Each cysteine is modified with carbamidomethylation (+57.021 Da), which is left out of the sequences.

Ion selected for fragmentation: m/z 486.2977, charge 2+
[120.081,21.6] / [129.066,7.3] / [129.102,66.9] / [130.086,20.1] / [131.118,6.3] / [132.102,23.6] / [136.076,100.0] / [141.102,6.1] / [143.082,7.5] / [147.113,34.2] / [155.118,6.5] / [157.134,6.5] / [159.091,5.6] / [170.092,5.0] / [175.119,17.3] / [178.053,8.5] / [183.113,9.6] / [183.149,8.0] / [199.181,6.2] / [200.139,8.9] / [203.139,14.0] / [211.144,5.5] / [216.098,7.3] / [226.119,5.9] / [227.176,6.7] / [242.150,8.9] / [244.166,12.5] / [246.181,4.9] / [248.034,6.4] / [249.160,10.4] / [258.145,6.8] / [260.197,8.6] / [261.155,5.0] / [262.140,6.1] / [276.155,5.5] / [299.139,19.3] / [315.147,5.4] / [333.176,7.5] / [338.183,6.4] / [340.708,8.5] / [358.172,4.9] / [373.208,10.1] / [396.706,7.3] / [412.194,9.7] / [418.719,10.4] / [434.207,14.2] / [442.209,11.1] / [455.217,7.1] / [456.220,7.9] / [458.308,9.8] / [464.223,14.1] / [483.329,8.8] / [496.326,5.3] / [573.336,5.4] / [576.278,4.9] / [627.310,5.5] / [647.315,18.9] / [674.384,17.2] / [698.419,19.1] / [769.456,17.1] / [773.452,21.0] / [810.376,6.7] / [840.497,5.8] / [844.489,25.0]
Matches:
* KLVAASQAAL (prob. 0.70)
Precursor neutral mass: 970.581 Da
Peak labels:
* 132.102 = y1
* 203.139 = y2
* 340.708 = b7-H2O²⁺
* 483.329 = b5
* 698.419 = b7
* 769.456 = b8
* 840.497 = b9

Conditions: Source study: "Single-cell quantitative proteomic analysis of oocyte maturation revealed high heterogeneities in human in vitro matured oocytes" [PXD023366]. Origin (species): Homo sapiens. The sample: material: oocyte (single cell); time: metaphase II; treatment: in vitro maturation. The protein sample was treated with trypsin for digestion. Note that the data were acquired on Q Exactive HF with HCD fragmentation.